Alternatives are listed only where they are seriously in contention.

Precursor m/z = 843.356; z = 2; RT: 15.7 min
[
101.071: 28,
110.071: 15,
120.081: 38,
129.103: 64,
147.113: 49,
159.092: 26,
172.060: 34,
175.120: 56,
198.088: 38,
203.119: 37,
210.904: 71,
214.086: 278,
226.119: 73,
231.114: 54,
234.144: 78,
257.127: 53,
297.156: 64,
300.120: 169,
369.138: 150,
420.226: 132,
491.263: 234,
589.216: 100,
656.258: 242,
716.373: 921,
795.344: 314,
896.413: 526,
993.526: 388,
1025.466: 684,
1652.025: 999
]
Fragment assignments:
  147.113 y1+ +K
  234.144 y2+ +S
  420.226 y3+ +W
  491.263 y4+ +A
  716.373 y6+ +PQ
  129.103 y1-H2O+
  231.114 b2-CH4SO+
  297.156 internal-PQA
  101.071 immonium Q
  120.081 immonium F
  159.092 immonium W
Leading candidate: FM[+15.9949]GNTGGC[+57.0215]EPQAWSK [90%]
PTMs: oxidation on M2 and carbamidomethylation on C8
Formula: C71H104N20O24S2
Cleavages seen: 5 of 14
Protein: ADP-ribosylglycohydrolase (CHLRE_11g477950v5, A0A2K3D8I0)
Location: 79-93
Residues the ladder does not order: F1-E9, P10-Q11

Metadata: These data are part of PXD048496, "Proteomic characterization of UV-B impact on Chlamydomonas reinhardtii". Derived from Chlamydomonas reinhardtii. The sample: material: cells, membrane-enriched pellet; treatment: control (UV-B blocked); time: 16 h; medium: High Salt Medium. Digested with trypsin. Instrument | Q Exactive HF.